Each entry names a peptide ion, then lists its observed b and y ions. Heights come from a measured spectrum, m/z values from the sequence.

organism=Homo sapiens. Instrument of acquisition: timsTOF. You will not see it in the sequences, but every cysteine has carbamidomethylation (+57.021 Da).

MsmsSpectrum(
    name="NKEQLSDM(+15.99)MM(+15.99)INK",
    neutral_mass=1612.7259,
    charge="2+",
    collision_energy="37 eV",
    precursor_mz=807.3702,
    moz=[243.145, 261.156, 500.246, 613.330, 700.362, 799.351, 815.389, 1001.410, 1093.465, 1114.494, 1242.553, 1353.585],
    rel=[100, 42, 73, 72, 61, 36, 55, 54, 41, 93, 41, 39],
    label=["b2", "y2", "b4", "b5", "b6", "y6", "b7", "y8", "b9", "y9", "y10", "b11"]
)

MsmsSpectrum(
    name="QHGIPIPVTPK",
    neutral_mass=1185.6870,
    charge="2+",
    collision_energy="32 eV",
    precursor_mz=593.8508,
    moz=[244.166, 266.125, 323.146, 345.213, 436.230, 444.282, 541.334, 646.367, 654.419, 743.420, 751.471, 842.488, 864.555, 921.577, 943.536, 1058.636],
    rel=[30, 33, 34, 26, 38, 65, 72, 13, 14, 38, 100, 24, 28, 53, 34, 25],
    label=["y2", "b2", "b3", "y3", "b4", "y4", "y5", "b6", "y6", "b7", "y7", "b8", "y8", "y9", "b9", "y10"]
)

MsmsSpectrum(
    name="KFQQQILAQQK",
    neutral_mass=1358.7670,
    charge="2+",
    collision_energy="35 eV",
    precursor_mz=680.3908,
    moz=[276.171, 403.230, 404.229, 474.267, 532.288, 587.351, 660.346, 700.435, 773.430, 828.494, 886.515, 956.552, 957.552, 1084.611, 1085.610, 1213.669, 1231.679],
    rel=[55, 52, 63, 56, 60, 81, 52, 96, 50, 69, 40, 77, 60, 29, 100, 76, 20],
    label=["b2", "y3", "b3", "y4", "b4", "y5", "b5", "y6", "b6", "y7", "b7", "y8", "b8", "y9", "b9", "b10", "y10"]
)

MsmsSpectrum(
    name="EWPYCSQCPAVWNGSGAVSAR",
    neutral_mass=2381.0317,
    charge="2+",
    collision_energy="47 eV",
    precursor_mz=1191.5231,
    moz=[333.188, 560.315, 647.347, 704.369, 736.276, 818.411, 951.367, 1004.491, 1111.397, 1271.649, 1378.555, 1431.680, 1564.635],
    rel=[61, 56, 55, 92, 70, 42, 100, 70, 65, 88, 77, 57, 59],
    label=["y3", "y6", "y7", "y8", "b5", "y9", "b7", "y10", "b8", "y13", "b11", "y14", "b12"]
)

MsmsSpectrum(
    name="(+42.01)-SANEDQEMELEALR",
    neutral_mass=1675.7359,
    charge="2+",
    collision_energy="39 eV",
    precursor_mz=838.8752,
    moz=[315.130, 359.240, 444.173, 488.283, 559.199, 601.367, 687.258, 730.409, 816.301, 861.450, 947.341, 990.492, 1076.384, 1118.551, 1189.468, 1233.578],
    rel=[40, 26, 37, 20, 24, 24, 25, 35, 100, 26, 14, 25, 16, 45, 30, 33],
    label=["b3", "y3", "b4", "y4", "b5", "y5", "b6", "y6", "b7", "y7", "b8", "y8", "b9", "y9", "b10", "y10"]
)

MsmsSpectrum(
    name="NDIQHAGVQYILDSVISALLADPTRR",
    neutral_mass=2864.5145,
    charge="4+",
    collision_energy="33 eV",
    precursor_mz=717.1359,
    moz=[343.161, 482.236, 550.315, 563.767, 620.309, 656.391, 679.316, 699.907, 736.337, 757.420, 813.962, 835.406, 870.504, 952.036, 1126.528],
    rel=[21, 60, 35, 24, 57, 34, 57, 100, 38, 61, 86, 17, 18, 45, 34],
    label=["b3", "b9++", "y10++", "b10++", "b11++", "y12++", "b6", "y13++", "b7", "y14++", "y15++", "b8", "y16++", "y17++", "b10"]
)

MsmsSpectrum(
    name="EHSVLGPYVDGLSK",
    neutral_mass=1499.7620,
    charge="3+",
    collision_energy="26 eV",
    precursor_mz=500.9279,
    moz=[267.109, 312.161, 354.141, 404.250, 439.735, 453.209, 519.277, 549.267, 566.293, 618.346, 623.315, 720.367, 781.409, 878.462, 883.431, 935.483],
    rel=[68, 74, 56, 100, 84, 39, 61, 36, 84, 76, 62, 53, 25, 39, 22, 56],
    label=["b2", "b6++", "b3", "y4", "y8++", "b4", "y5", "b10++", "b5", "y6", "b6", "b7", "y7", "y8", "b8", "y9"]
)

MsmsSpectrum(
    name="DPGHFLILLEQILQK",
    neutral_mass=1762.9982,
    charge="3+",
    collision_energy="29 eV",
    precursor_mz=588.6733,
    moz=[275.171, 388.255, 407.167, 447.248, 501.340, 554.236, 629.398, 632.340, 667.320, 758.441, 780.404, 871.525, 893.488, 1135.615, 1263.673],
    rel=[38, 65, 46, 42, 71, 46, 32, 59, 90, 100, 64, 76, 55, 31, 33],
    label=["y2", "y3", "b4", "b8++", "y4", "b5", "y5", "b11++", "b6", "y6", "b7", "y7", "b8", "b10", "b11"]
)